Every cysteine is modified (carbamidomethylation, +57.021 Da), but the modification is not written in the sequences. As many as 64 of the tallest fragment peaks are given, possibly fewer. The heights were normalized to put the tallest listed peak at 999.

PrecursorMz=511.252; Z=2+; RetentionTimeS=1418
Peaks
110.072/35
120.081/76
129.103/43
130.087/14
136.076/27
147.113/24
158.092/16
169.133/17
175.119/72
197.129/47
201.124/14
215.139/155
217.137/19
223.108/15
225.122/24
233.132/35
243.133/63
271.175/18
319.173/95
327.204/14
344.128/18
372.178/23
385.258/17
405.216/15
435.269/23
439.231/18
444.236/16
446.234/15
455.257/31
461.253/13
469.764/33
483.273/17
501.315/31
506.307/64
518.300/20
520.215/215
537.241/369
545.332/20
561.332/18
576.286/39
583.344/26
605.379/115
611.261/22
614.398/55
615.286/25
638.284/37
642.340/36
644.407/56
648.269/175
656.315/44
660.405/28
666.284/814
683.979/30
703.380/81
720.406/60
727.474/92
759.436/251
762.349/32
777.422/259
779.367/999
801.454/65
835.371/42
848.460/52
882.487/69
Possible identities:
1) ELLEW(diox)GSR: 0.90
Mods: dioxidation on W5 | Chemical formula: C44H68N12O16 | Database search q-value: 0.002 | Measured neutral mass: 1020.489 Da | Residues whose order the peaks leave open: E1-L2, G6-S7
Fragment annotation:
mz,ion
158.092,y1-NH3
175.119,y1
215.139,a2
225.122,b2-H2O
243.133,b2
319.173,y3
520.215,y4-NH3
537.241,y4
648.269,y5-H2O
666.284,y5
779.367,y6

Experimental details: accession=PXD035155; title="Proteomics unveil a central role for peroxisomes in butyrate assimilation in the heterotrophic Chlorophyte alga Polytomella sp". Sample source (organism): Polytomella sp. SAG 198.80. Sample conditions: strain: SAG 198.80; material: cells; medium: HBP medium with butyrate (1 gC/L); time: exponential growth phase. Digestion of the proteins employed trypsin. Instrument for these spectra: Q Exactive HF.